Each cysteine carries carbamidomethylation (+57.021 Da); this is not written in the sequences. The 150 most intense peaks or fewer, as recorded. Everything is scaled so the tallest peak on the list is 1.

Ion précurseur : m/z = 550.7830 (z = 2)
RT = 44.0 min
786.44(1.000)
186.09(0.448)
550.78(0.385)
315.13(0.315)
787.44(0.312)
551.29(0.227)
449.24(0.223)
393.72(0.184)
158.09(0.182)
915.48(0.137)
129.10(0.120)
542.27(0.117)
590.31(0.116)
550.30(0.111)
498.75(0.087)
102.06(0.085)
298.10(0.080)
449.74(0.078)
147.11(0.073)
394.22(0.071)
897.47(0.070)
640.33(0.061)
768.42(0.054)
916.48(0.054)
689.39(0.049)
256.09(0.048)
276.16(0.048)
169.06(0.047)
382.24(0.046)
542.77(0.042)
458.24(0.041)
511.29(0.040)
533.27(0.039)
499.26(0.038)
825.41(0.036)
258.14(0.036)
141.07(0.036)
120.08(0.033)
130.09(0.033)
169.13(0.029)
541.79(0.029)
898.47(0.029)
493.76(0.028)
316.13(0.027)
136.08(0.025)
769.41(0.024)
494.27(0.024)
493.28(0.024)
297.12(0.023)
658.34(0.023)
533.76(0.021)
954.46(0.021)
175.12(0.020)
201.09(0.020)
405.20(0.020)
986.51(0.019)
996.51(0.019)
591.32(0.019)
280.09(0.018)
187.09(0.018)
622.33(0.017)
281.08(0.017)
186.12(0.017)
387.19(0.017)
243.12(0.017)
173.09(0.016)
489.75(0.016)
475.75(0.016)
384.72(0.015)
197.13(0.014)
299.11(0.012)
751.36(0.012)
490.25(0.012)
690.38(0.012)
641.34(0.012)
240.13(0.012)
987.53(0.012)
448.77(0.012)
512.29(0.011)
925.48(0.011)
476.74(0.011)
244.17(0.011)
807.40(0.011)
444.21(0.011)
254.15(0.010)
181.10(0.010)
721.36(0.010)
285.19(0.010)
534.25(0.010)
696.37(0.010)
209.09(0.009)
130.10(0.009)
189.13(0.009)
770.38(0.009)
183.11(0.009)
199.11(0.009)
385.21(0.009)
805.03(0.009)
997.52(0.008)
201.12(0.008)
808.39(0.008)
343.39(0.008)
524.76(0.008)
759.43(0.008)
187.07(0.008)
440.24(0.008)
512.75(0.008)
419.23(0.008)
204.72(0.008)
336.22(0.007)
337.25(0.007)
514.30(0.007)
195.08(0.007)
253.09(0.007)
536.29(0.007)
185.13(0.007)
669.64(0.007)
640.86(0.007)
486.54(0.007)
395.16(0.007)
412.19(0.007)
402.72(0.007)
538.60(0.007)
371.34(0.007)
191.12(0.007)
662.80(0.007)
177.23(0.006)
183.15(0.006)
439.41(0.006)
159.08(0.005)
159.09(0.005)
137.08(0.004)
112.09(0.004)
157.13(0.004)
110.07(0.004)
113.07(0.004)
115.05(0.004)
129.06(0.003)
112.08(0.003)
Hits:
1) NAEPVGKEEK 99%
Modified residues: none | Calculated mass: 1099.5510 Da | Error: +0.4 ppm | Intensity explained: 82% | Bond coverage: 8 of 9 | Order not shown by the fragments: G6-K7
Fragment assignments: y1+ = 147.11, y2+ = 276.16, y3+ = 405.20, y5+ = 590.31, y6+ = 689.39, y7+ = 786.44, y7++ = 393.72, y8+ = 915.48, y8++ = 458.24, y9+ = 986.51, y9++ = 493.76, b2+ = 186.09, b3+ = 315.13, b4+ = 412.19, b7+ = 696.37, b8+ = 825.41, y1-H2O+ = 129.10, y1-NH3+ = 130.09, y2-H2O+ = 258.14, y3-H2O+ = 387.19, y7-H2O+ = 768.42, y7-NH3+ = 769.41, y7-H2O++ = 384.72, y8-H2O+ = 897.47, y8-H2O++ = 449.24, b2-NH3+ = 169.06, b3-H2O+ = 297.12, b3-NH3+ = 298.10, b8-H2O+ = 807.40, b8-NH3+ = 808.39, a2+ = 158.09, prec-NH3++ = 542.27, prec++ = 550.78, internal-PV-CO = 169.13, internal-AE-CO = 173.09, internal-GK = 186.12, internal-PV = 197.13, internal-AE = 201.09, internal-PVG = 254.15, internal-VGK = 285.19, internal-PVGK = 382.24, internal-GKEE = 444.21, internal-PVGKE = 511.29, internal-PVGKEE = 640.33, immonium E = 102.06, y1-H2O+ isotope = 130.10, b2+ isotope = 187.09, b3-NH3+ isotope = 299.11, b3+ isotope = 316.13, y7++ isotope = 394.22, y8-H2O++ isotope = 449.74, internal-PVGKE isotope = 512.29, prec-NH3++ isotope = 542.77, prec++ isotope = 551.29, y5+ isotope = 591.32, y7+ isotope = 787.44, y8-H2O+ isotope = 898.47, y8+ isotope = 916.48

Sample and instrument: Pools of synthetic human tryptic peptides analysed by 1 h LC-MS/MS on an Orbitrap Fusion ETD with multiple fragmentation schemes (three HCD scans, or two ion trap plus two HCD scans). Fragmentation | HCD. The peptides are synthetic standards.